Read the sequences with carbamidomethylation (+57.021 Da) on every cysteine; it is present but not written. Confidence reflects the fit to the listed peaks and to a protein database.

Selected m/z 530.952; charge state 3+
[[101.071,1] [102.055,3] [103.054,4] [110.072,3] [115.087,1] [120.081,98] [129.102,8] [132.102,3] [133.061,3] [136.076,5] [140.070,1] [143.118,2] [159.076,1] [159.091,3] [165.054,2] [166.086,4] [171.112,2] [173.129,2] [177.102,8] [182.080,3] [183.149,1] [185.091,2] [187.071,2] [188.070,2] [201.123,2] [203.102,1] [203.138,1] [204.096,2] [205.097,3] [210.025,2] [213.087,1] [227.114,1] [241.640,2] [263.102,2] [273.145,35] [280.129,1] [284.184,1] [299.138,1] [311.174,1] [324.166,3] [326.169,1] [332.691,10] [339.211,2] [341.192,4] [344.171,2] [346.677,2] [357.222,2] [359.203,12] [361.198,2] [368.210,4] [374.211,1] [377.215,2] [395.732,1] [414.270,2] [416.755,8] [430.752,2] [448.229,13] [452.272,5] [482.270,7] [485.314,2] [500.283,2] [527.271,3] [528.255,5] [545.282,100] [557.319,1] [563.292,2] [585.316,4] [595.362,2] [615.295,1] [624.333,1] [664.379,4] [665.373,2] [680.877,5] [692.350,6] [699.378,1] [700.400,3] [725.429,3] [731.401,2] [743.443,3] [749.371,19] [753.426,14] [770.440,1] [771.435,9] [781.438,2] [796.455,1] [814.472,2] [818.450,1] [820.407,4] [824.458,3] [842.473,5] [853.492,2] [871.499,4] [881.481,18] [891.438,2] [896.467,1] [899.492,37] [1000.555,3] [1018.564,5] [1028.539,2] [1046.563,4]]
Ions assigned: [(205.097, "y1"), (361.198, "y2"), (448.229, "y3"), (545.282, "y4"), (273.145, "y4^2+"), (692.350, "y5"), (346.677, "y5^2+"), (749.371, "y6"), (820.407, "y7"), (891.438, "y8"), (624.333, "y11^2+"), (680.877, "y12^2+"), (731.401, "y13^2+"), (500.283, "b4"), (700.400, "b6"), (771.435, "b7"), (842.473, "b8"), (899.492, "b9"), (1046.563, "b10"), (344.171, "y2-NH3"), (527.271, "y4-H2O"), (528.255, "y4-NH3"), (213.087, "b2-H2O"), (326.169, "b3-H2O"), (482.270, "b4-H2O"), (241.640, "b4-H2O^2+"), (595.362, "b5-H2O"), (753.426, "b7-H2O"), (377.215, "b7-H2O^2+"), (824.458, "b8-H2O"), (881.481, "b9-H2O"), (1028.539, "b10-H2O"), (102.055, "a1"), (203.102, "a2"), (743.443, "a7"), (814.472, "a8"), (871.499, "a9"), (1018.564, "a10"), (159.076, "internal-SA"), (173.129, "internal-IS-CO"), (185.091, "internal-PS"), (201.123, "internal-IS"), (339.211, "internal-RIS-H2O"), (341.192, "internal-PSR"), (357.222, "internal-RIS"), (120.081, "imm(F)"), (159.091, "imm(W)")]
Suggested sequence: ETIRISAAGFPSRW
P(correct): 99%
PTMs: none
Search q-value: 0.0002
Protein match: Unconventional myosin-Va (MYO5A, Q9Y4I1)
Location: 688-701
Precursor neutral mass: 1589.834 Da
Order taken from the database: I5-S6

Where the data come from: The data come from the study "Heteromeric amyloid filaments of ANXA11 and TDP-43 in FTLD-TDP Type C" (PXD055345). The analysed material came from Homo sapiens. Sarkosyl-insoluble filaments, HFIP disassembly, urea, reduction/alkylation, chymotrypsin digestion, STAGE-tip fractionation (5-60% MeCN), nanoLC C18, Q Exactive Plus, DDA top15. Sample details: material: prefrontal cortex, sarkosyl-insoluble filament extract; clinical group: FTLD-TDP type C; extract: sarkosyl-insoluble, chymotrypsin digest; fraction: 2. The digestion used chymotrypsin. For these measurements the instrument was Q Exactive Plus and fragmentation was done by HCD.